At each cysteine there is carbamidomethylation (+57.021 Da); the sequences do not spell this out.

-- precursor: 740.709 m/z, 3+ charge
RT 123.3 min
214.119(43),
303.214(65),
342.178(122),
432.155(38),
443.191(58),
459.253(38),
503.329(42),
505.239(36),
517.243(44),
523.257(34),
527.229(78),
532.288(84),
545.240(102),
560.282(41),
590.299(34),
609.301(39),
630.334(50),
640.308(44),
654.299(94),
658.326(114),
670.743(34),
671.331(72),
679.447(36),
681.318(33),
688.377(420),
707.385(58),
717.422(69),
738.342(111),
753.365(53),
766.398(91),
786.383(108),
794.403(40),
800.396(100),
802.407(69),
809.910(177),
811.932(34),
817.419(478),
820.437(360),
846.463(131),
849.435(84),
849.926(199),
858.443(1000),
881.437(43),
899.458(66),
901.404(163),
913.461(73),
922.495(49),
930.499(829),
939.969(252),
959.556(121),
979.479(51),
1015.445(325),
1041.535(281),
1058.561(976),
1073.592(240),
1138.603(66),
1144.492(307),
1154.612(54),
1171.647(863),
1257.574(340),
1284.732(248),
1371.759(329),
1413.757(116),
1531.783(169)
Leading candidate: VNQYPSCSLLQLEGVNDRK
Estimated confidence: 0.99
Also possible: -
Chemical formula: C94H154N28O32S; Theoretical neutral mass: 2219.1005 Da; Explained intensity: 66%; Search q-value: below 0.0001; Organism: Toxoplasma gondii; Measured neutral mass: 2219.105 Da
Marked peaks: 214.119 = b2 | 303.214 = y2 | 342.178 = b3 | 432.155 = int. PSCS | 505.239 = b4 | 532.288 = y4 | 545.240 = int. PSCSL | 658.326 = int. PSCSLL | 688.377 = y6 | 766.398 = y13(2+) | 800.396 = y7-NH3 | 809.910 = y14(2+) | 817.419 = y7 | 849.435 = y15-H2O(2+) | 849.926 = y15-NH3(2+) | 858.443 = y15(2+) | 913.461 = y8-NH3 | 930.499 = y8 | 939.969 = y16(2+) | 1041.535 = y9-NH3 | 1058.561 = y9 | 1154.612 = y10-NH3 | 1171.647 = y10 | 1284.732 = y11 | 1371.759 = y12 | 1531.783 = y13

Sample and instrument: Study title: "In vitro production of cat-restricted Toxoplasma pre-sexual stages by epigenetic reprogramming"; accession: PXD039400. Species listed for the study: Homo sapiens and Toxoplasma gondii RH. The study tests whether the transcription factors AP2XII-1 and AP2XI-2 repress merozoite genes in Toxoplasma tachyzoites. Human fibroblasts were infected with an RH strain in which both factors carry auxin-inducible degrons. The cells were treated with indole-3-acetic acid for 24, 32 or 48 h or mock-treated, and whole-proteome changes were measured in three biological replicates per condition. The sample: strain: RH AP2XII-1 mAID / AP2XI-2 mAID; material: infected human foreskin fibroblast cells; genotype: AP2XII-1 and AP2XI-2 conditional double knockdown (auxin-inducible degron); treatment: indole-3-acetic acid (AP2 depletion); time: 48 h; medium: DMEM with 10% fetal bovine serum. The digesting enzyme was trypsin. What were the spectra measured on? Q Exactive HF.